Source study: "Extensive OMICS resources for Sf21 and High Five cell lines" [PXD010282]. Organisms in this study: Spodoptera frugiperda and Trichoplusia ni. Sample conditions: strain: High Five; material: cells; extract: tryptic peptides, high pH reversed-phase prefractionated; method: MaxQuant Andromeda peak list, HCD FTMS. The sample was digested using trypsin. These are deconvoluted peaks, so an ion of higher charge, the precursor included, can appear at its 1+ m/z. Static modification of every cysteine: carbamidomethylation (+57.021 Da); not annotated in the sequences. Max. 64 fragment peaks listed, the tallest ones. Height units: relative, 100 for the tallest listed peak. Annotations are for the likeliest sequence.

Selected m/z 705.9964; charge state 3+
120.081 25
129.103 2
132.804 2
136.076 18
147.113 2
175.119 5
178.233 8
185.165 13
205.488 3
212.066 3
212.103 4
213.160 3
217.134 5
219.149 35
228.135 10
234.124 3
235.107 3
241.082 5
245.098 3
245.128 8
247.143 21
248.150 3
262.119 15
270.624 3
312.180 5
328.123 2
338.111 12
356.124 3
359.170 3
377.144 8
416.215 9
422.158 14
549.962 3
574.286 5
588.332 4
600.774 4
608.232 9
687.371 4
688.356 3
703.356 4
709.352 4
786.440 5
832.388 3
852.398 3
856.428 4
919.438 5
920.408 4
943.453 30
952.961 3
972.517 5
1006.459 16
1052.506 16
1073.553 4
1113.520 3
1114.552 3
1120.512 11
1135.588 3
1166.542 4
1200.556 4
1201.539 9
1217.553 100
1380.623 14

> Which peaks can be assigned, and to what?
120.081: imm(F) | 136.076: imm(Y) | 175.119: y1 | 185.165: internal VI-CO | 212.103: internal PN | 213.160: internal VI | 219.149: a2 | 228.135: internal IN | 234.124: internal NF-CO | 247.143: b2 | 262.119: internal NF | 312.180: y2 | 377.144: internal NFD | 588.332: y4 | 600.774: y10-NH3^2 | 703.356: y5 | 832.388: y6 | 919.438: y7 | 1006.459: y8 | 1120.512: y9 | 1217.553: y10 | 1380.623: y11

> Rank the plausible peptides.
FVINFDYPNSSEDYIHR
P(correct): 99%